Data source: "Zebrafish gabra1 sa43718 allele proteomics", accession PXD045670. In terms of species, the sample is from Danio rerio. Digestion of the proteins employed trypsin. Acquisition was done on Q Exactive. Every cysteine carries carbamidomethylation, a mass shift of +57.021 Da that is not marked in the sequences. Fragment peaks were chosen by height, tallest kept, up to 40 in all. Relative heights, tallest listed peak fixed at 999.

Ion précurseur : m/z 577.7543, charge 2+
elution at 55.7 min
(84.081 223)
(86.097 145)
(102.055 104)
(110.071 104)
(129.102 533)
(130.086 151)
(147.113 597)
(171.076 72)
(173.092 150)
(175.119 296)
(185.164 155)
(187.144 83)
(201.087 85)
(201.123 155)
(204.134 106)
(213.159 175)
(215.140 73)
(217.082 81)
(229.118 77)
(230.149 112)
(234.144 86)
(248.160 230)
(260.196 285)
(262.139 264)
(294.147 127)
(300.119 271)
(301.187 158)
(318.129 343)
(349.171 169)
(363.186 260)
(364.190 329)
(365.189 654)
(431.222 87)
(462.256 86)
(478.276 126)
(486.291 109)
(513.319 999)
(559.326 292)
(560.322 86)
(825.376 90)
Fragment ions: y1 (175.119) | y7 (825.376) | b2 (201.087) | a2 (173.092) | imm E (102.055) | imm H (110.071)
Peptide call: AEEGGDHHFR, 0.70; else anything else, 0.30
Observed mass: 1153.494 Da